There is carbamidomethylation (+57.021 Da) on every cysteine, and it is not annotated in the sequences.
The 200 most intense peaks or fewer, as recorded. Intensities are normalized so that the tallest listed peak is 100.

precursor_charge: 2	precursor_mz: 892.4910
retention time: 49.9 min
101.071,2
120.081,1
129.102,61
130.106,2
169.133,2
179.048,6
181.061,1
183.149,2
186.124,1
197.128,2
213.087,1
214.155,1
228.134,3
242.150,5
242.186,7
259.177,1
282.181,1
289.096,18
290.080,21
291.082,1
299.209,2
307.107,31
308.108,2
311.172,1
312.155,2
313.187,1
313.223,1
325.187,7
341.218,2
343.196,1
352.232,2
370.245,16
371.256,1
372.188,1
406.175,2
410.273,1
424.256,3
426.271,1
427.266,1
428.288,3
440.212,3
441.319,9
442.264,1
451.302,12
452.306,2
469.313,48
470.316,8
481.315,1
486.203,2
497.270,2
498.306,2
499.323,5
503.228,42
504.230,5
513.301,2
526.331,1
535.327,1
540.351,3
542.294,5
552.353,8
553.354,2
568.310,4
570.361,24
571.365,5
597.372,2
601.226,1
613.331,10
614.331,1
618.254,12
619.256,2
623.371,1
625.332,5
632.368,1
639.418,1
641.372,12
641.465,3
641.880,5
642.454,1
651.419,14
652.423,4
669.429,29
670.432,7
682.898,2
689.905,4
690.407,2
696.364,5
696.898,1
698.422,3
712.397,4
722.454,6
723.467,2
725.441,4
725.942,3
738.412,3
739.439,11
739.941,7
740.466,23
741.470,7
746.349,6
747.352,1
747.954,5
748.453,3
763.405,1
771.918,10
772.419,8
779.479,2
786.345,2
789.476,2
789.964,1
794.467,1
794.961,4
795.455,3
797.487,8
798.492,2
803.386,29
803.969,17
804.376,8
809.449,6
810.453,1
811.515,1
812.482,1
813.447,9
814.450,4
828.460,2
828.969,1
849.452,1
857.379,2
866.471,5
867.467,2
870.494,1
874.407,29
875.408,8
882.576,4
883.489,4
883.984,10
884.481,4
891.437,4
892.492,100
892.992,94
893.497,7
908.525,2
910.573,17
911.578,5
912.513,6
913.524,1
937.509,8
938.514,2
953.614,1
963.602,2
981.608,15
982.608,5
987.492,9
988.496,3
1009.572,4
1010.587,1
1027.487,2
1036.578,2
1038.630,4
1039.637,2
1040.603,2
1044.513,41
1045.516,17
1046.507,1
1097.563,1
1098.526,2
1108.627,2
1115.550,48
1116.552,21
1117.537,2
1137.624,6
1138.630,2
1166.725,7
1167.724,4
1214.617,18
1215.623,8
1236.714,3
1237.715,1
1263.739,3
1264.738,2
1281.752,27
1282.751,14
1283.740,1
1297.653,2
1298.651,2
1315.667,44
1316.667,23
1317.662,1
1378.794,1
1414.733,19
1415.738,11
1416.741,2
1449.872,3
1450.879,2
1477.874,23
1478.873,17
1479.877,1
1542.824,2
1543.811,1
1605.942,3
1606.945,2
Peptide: AGIKVTVAGLAGKDPVQC
P(correct): 99%
Formula: C77H134N22O24S
Calculated monoisotopic mass: 1782.9662 Da
Precursor mass error: +0.7 ppm
Cleavages seen: 16 of 17
Protein match: Parkinson disease protein 7 (PARK7, Q99497)
Position in protein: 29-46
Neutral mass: 1782.967 Da
Stretches of unproven order: A1-G2
Peak identities: a2 = 101.071 | int. PV-CO = 169.133 | y1 = 179.048 | int. GK = 186.124 | int. PV = 197.128 | int. DP = 213.087 | a3 = 214.155 | int. VQ = 228.134 | b3 = 242.150 | int. IK = 242.186 | y2-H2O = 289.096 | y2-NH3 = 290.080 | y2-NH3 isotope = 291.082 | int. GIK = 299.209 | y2 = 307.107 | y2 isotope = 308.108 | int. DPV = 312.155 | int. AGLA = 313.187 | int. PVQ = 325.187 | int. VAGL = 341.218 | b4-H2O = 352.232 | b4 = 370.245 | int. AGKD = 372.188 | y3 = 406.175 | int. KVTV = 428.288 | int. DPVQ = 440.212 | a5 = 441.319 | b5-H2O = 451.302 | b5-H2O isotope = 452.306 | b5 = 469.313 | b5 isotope = 470.316 | y4-NH3 = 486.203 | y4 = 503.228 | y4 isotope = 504.230 | b6-H2O = 552.353 | b6-H2O isotope = 553.354 | b6 = 570.361 | b6 isotope = 571.365 | y5-NH3 = 601.226 | y5 = 618.254 | y5 isotope = 619.256 | b14-H2O(2+) = 632.368 | b7-H2O = 651.419 | b7-H2O isotope = 652.423 | b7 = 669.429 | b7 isotope = 670.432 | b15(2+) = 689.905 | b15(2+) isotope = 690.407 | b8-H2O = 722.454 | b16(2+) = 739.439 | b16(2+) isotope = 739.941 | b8 = 740.466 | b8 isotope = 741.470 | y6 = 746.349 | y6 isotope = 747.352 | y15-NH3(2+) = 763.405 | y15(2+) = 771.918 | y15(2+) isotope = 772.419 | b9-H2O = 779.479 | y7-NH3 = 786.345 | b17-H2O(2+) = 794.467 | b17-NH3(2+) = 794.961 | b9 = 797.487 | b9 isotope = 798.492 | y16(2+) = 828.460 | y16(2+) isotope = 828.969 | y8-NH3 = 857.379 | y8 = 874.407 | y8 isotope = 875.408 | a10 = 882.576 | precursor-H2O(2+) = 883.489 | precursor-NH3(2+) = 883.984 | precursor-NH3(2+) isotope = 884.481 | precursor(2+) = 892.492 | precursor(2+) isotope = 892.992 | precursor(2+) 2nd isotope = 893.497 | b10 = 910.573 | b10 isotope = 911.578 | a11 = 953.614 | b11-H2O = 963.602 | b11 = 981.608 | b11 isotope = 982.608 | y9 = 987.492 | y9 isotope = 988.496 | y10-NH3 = 1027.487 | b12 = 1038.630 | b12 isotope = 1039.637 | y10 = 1044.513 | y10 isotope = 1045.516 | y11-NH3 = 1098.526 | y11 = 1115.550 | y11 isotope = 1116.552 | b13 = 1166.725 | b13 isotope = 1167.724 | y12 = 1214.617 | y12 isotope = 1215.623 | b14-H2O = 1263.739 | b14-H2O isotope = 1264.738 | b14 = 1281.752 | b14 isotope = 1282.751 | y13-H2O = 1297.653 | y13-NH3 = 1298.651 | y13 = 1315.667 | y13 isotope = 1316.667 | y13 2nd isotope = 1317.662 | b15 = 1378.794 | y14 = 1414.733 | y14 isotope = 1415.738 | y14 2nd isotope = 1416.741 | a16 = 1449.872 | a16 isotope = 1450.879 | b16 = 1477.874 | b16 isotope = 1478.873 | b16 2nd isotope = 1479.877 | y15 = 1542.824 | b17 = 1605.942 | b17 isotope = 1606.945

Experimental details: Sample species: Homo sapiens. Fragmented by HCD.